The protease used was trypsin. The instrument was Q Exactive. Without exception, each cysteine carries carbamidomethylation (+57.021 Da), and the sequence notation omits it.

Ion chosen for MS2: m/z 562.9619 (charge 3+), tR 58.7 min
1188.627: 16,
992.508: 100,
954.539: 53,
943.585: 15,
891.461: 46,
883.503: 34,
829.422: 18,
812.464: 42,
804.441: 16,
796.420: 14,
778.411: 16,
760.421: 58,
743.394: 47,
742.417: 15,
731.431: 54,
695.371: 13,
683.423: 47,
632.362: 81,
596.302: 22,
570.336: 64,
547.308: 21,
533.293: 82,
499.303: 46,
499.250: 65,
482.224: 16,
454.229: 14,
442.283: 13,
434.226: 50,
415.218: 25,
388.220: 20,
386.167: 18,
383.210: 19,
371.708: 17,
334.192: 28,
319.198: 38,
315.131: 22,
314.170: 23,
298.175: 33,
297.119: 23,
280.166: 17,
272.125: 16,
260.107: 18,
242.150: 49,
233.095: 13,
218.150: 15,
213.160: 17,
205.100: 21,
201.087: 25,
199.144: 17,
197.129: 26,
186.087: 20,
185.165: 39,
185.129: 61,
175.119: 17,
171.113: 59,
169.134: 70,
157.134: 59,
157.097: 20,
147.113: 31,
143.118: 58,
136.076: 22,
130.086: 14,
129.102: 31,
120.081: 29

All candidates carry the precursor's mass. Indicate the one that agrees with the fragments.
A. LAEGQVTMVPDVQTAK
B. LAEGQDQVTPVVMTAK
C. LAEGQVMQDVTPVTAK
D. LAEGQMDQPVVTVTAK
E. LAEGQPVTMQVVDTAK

Best fit: E
The counts of b and y ions that match are 7 for A, 7 for B, 7 for C, 7 for D and 16 for E.

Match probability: 0.99
Labelled peaks: 992.508 = y9, 533.293 = y5, 632.362 = y6, 169.134 = internal PV-CO, 499.250 = b5, 185.129 = b2, 157.134 = a2, 760.421 = y7, 434.226 = y4, 743.394 = y7-NH3, 891.461 = y8, 319.198 = y3, 298.175 = internal PVT, 129.102 = y1-H2O, 147.113 = y1, 197.129 = internal PV, 415.218 = internal VVDT, 201.087 = internal AE, 314.170 = b3, 297.119 = internal EGQ-H2O, 315.131 = internal EGQ, 596.302 = b6, 205.100 = internal TM-CO, 186.087 = internal GQ, 260.107 = internal MQ, 386.167 = internal AEGQ, 280.166 = internal PVT-H2O, 199.144 = internal VV, 371.708 = y7-H2O(2+), 778.411 = b8-H2O, 1188.627 = y11, 482.224 = b5-NH3, 742.417 = y7-H2O, 218.150 = y2, 130.086 = y1-NH3, 796.420 = b8, 233.095 = internal TM, 695.371 = b7
Probably co-isolated: AVAAELAGPLGR (2+, m/z 562.82): 171.113 = b2, 175.119 = y1, 242.150 = b3, 499.303 = y5, 570.336 = y6, 683.423 = y7, 812.464 = y8, 883.503 = y9, 954.539 = y10